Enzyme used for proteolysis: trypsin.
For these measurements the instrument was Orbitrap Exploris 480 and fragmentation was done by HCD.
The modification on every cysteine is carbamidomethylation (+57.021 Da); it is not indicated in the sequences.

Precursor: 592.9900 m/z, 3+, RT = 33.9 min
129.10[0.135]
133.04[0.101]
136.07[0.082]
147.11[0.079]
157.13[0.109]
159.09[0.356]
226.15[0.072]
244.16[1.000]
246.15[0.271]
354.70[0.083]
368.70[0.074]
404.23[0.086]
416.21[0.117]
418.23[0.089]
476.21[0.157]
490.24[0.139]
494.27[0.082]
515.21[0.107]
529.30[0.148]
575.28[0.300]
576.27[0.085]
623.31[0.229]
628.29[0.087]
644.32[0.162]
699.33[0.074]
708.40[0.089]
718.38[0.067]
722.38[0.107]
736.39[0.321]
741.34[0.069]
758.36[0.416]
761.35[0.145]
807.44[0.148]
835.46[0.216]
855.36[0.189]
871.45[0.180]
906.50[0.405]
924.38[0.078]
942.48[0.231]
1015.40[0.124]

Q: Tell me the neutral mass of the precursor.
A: The expression (m/z − 1.00728) × 3 evaluates to 1775.948 Da.

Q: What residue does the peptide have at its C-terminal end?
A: Lysine (K).

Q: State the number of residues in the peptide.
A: Peptide length = 16 residues.

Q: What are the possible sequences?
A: KHDIEIVAINDLGDPK, probability 0.99

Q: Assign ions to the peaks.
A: y1-H2O at 129.10 | y1 at 147.11 | y2-H2O at 226.15 | y2 at 244.16 | b6²⁺ at 368.70 | y4 at 416.21 | b7²⁺ at 418.23 | b4 at 494.27 | y5 at 529.30 | b5 at 623.31 | y6 at 644.32 | a6 at 708.40 | b6-H2O at 718.38 | b6 at 736.39 | y7-NH3 at 741.34 | y7 at 758.36 | b7 at 835.46 | y8 at 871.45 | b8 at 906.50 | y9 at 942.48
Likely co-fragmented peptide: RGFEYSDCWVDDAR/3 at m/z 592.59, with y2 at 246.15 | y4 at 476.21 | b4 at 490.24 | y5 at 575.28 | y6 at 761.35 | b7 at 855.36